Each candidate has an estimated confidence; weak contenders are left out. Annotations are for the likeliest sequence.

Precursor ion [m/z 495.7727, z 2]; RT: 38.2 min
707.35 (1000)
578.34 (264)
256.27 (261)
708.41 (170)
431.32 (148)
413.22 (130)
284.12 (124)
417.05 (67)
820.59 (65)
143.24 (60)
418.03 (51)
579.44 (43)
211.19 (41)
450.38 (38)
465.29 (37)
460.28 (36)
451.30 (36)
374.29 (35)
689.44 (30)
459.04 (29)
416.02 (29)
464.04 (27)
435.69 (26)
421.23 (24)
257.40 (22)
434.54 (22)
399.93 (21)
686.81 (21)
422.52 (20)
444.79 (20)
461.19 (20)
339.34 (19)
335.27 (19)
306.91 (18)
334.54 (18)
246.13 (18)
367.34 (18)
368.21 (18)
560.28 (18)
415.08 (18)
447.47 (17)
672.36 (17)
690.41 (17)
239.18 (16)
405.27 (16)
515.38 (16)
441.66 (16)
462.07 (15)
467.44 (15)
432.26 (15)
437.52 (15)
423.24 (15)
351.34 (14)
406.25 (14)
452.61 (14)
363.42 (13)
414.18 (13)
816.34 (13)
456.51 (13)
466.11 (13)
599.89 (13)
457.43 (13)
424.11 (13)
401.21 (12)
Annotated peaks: a1 = 143.24 | a2 = 256.27 | b2 = 284.12 | y3 = 374.29 | b3 = 413.22 | b3 isotope = 414.18 | y4 = 431.32 | y4 isotope = 432.26 | y5 = 578.34 | y5 isotope = 579.44 | y6-H2O = 689.44 | y6-H2O isotope = 690.41 | y6 = 707.35 | y6 isotope = 708.41 | y7 = 820.59
Candidate sequences:
1) [Carbamidomethyl]-IIEFGQAR: 0.85
2) something unlisted: 0.15
Calculated mass: 989.5294 Da
Bond coverage: 5 of 7
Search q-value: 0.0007
Protein match: Titin (Ttn, A2ASS6)
Residues: 33178-33185
Organism: Mus musculus
Observed mass: 989.531 Da
Order not fixed by the main ion series: Q6-R8

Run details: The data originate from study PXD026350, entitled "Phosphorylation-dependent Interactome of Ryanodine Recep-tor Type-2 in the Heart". Taxonomy: Mus musculus. The study maps proteins that bind the cardiac ryanodine receptor RyR2 in mouse ventricles and asks how phosphorylation at serine 2814 changes these interactions. Wild-type ventricular lysates were pulled down with anti-RyR2 antibody, IgG isotype control or beads only. Parallel anti-RyR2 pull-downs were done from wild-type, S2814A (non-phosphorylatable) and S2814D (phosphomimetic) knock-in mice. Conditions of this sample: material: heart ventricle lysate; treatment: anti-RyR2 antibody. Digest: trypsin. MS instrument: LTQ Orbitrap Discovery | fragmentation: CID. Expect fragment mass errors of up to 0.5 m/z.